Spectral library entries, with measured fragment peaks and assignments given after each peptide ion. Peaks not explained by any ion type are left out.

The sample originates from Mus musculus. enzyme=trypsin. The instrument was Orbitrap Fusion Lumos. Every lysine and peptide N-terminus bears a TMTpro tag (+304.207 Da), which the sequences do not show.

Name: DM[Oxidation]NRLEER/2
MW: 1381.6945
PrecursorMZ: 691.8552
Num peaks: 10
112.087 12 imm R-NH3
175.118 100 y1
304.161 86 y2
305.214 20 whole tag
392.245 30 a1
420.240 43 b1
546.286 21 y4
799.409 12 y6-NH3
899.467 56 y7-CH4SO
1015.546 34 b6-CH4SO
Confidence in the match: very strong

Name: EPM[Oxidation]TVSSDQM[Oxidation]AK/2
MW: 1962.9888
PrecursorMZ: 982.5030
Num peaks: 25
245.095 6 PM[Oxidation] internal
305.214 18 whole tag
406.261 23 a1
434.256 100 b1
451.318 32 y1
522.356 17 y2
605.392 13 y3-CH4SO
669.390 7 y3
715.392 7 b4-CH4SO
733.450 18 y4-CH4SO
797.450 10 y4
814.460 7 b5-CH4SO
878.455 8 b5
901.492 4 b6-CH4SO
935.508 11 y6-CH4SO
999.510 6 y6
1022.539 23 y7-CH4SO
1086.541 12 y7
1103.557 14 b8-CH4SO
1121.606 9 y8-CH4SO
1167.552 7 b8
1185.610 8 y8
1222.660 7 y9-CH4SO
1295.609 5 b9
1466.738 24 y11-CH4SO
Confidence in the match: very strong

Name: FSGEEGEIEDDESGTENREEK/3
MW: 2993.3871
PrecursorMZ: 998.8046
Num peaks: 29
305.214 42 whole tag
424.289 20 a1
451.320 65 y1
452.283 77 b1
490.279 21 y5²⁺
539.316 25 b2
580.361 18 y2
677.345 19 y9²⁺
709.406 23 y3
725.379 43 b4
732.861 18 y10-H2O²⁺
854.422 44 b5
856.901 16 y12²⁺
911.439 16 b6
962.521 20 y5-NH3
979.546 30 y5
993.136 16 prec-NH3³⁺
1040.487 75 b7
1153.570 17 b8
1272.556 26 b20²⁺
1282.605 18 b9
1353.701 21 y9
1397.648 20 b10
1482.734 97 y10
1512.671 26 b11
1597.767 100 y11
1712.803 18 y12
1841.833 20 y13
2140.993 25 y16
Confidence in the match: very strong

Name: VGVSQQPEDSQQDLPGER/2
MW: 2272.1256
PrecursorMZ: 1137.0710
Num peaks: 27
175.118 17 y1
305.214 16 whole tag
376.287 21 a1
404.282 35 b1
441.208 22 y4-NH3
458.234 30 y4
461.303 26 b2
532.375 13 a3
553.305 6 y5-H2O
560.371 22 b3
571.318 100 y5
647.403 14 b4
686.346 5 y6
757.451 8 b5-H2O
775.462 13 b5
814.408 4 y7
875.518 7 a6
903.519 30 b6
1029.491 75 y9
1144.518 13 y10
1244.635 4 b9
1370.612 39 y12
1480.662 5 y13-H2O
1498.675 5 y13
1702.814 4 b13
1713.759 7 y15
1869.849 11 y17
Confidence in the match: very strong